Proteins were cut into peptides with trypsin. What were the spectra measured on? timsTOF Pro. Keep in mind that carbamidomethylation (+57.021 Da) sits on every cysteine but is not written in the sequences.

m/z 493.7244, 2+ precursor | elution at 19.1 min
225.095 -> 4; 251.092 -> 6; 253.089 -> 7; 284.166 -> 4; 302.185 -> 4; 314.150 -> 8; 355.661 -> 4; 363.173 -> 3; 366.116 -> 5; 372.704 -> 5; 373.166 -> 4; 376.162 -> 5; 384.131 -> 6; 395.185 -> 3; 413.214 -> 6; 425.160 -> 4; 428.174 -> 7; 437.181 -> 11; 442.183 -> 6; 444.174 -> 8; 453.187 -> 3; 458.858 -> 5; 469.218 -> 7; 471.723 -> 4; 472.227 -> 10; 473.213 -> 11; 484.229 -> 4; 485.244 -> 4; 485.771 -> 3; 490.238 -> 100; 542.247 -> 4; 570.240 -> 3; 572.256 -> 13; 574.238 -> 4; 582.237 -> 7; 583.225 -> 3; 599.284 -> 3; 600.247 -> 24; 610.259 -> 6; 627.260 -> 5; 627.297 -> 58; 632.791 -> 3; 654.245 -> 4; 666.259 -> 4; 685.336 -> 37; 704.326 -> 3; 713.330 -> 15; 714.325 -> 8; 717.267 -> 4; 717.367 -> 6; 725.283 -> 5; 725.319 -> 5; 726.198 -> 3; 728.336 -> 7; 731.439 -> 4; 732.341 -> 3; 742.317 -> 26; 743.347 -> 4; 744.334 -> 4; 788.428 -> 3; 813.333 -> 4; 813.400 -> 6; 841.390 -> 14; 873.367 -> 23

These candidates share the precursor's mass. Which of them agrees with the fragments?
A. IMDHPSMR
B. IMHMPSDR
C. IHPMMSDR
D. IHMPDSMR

Candidate A: IMDHPSMR. b and y ions matched: 6 for A, 3 for B, 2 for C and 2 for D.

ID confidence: 98%
Fragment matches: y4 at 490.238, y5 at 627.297, y6 at 742.317, y7 at 873.367, y4-NH3 at 473.213, y7²⁺ at 437.181, y4-H2O at 472.227, y5²⁺ at 314.150, internal DH at 253.089, y7-H2O²⁺ at 428.174, y5-NH3 at 610.259, internal MDH at 384.131, y3-NH3 at 376.162, y6-NH3 at 725.283, internal DH-CO at 225.095, internal HPSM at 453.187